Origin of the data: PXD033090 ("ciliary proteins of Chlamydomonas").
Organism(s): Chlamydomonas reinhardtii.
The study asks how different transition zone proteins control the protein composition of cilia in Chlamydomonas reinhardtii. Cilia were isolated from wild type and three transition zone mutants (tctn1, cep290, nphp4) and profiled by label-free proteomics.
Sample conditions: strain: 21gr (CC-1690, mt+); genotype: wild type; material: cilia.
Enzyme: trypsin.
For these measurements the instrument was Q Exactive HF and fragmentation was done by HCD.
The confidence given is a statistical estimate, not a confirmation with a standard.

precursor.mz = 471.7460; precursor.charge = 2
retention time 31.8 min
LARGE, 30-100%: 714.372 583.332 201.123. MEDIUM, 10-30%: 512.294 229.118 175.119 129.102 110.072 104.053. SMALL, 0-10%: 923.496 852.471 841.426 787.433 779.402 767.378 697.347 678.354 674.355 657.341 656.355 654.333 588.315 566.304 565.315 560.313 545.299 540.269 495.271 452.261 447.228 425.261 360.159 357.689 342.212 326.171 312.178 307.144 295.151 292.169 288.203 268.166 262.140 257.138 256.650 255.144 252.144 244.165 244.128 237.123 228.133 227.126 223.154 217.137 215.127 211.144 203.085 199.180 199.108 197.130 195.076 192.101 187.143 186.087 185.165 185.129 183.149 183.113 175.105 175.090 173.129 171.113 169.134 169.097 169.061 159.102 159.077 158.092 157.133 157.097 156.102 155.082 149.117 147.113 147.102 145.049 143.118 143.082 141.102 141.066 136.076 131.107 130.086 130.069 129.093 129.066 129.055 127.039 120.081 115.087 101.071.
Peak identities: immonium M at 104.05 | immonium H at 110.07 | int(AS-H2O) at 141.07 | y1-NH3 at 158.09 | int(AS) at 159.08 | int(MA-CO) at 175.09 | y1 at 175.12 | a2 at 201.12 | int(MA) at 203.09 | b2 at 229.12 | y4++ at 256.65 | y5++ at 292.17 | y2-NH3 at 295.15 | y2 at 312.18 | y6++ at 357.69 | b3 at 360.16 | y3 at 425.26 | y4-NH3 at 495.27 | y4 at 512.29 | y5-H2O at 565.32 | y5-NH3 at 566.30 | y5 at 583.33 | y6-NH3 at 697.35 | y6 at 714.37
Best match: DIMASIHR (prob. 0.99)
Mods: none | Elemental formula: C39H67N13O12S | Protein: Dynein-1-beta heavy chain, flagellar inner arm I1 complex (DHC10, Q9MBF8) | Protein positions: 841-848 | Taxon: Chlamydomonas reinhardtii | Measured neutral mass: 941.477 Da